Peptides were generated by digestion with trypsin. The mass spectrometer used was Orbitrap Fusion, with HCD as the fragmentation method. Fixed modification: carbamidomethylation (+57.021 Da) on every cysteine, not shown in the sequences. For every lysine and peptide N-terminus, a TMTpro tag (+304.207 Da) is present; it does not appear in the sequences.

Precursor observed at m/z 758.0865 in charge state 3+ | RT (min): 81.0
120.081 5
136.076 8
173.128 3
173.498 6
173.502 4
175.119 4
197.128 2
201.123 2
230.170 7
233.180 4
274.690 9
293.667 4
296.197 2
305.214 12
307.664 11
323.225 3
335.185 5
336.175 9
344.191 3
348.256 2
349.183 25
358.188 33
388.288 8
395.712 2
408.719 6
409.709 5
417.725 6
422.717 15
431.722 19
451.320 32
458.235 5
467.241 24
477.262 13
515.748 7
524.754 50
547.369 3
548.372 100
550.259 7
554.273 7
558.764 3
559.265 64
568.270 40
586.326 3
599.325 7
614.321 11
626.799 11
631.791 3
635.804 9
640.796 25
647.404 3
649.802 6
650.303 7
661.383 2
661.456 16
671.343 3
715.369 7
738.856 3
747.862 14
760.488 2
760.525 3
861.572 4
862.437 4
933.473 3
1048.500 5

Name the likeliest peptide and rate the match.
GDHTFADSYITVLPK
Chance of being right: 99%

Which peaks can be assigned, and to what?
immonium F at 120.081 | immonium Y at 136.076 | int TV-CO at 173.128 | int TV at 201.123 | y2²⁺ at 274.690 | intact tag at 305.214 | b3²⁺ at 307.664 | b4-H2O²⁺ at 349.183 | b4²⁺ at 358.188 | b5-H2O²⁺ at 422.717 | b5²⁺ at 431.722 | y1 at 451.320 | b6-H2O²⁺ at 458.235 | b6²⁺ at 467.241 | b2 at 477.262 | b7-H2O²⁺ at 515.748 | b7²⁺ at 524.754 | y2 at 548.372 | b8-H2O²⁺ at 559.265 | b8²⁺ at 568.270 | a3 at 586.326 | b3 at 614.321 | b9-H2O²⁺ at 640.796 | b9²⁺ at 649.802 | b9²⁺+i at 650.303 | y9-H2O²⁺ at 661.383 | y3 at 661.456 | b4 at 715.369 | b11-H2O²⁺ at 747.862 | y4 at 760.525 | y5 at 861.572 | b5 at 862.437 | b6 at 933.473 | b7 at 1048.500

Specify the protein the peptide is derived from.
Phosphatidylinositol transfer protein, membrane-associated 2 (Pitpnm2, A0A8I6AUE0), residues 1125 to 1139.

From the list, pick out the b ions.
b2, b3, b4, b5, b6, b7, b8 and b9.

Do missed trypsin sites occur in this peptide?
Missed sites: 0.

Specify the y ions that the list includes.
y1, y2, y3, y4 and y5.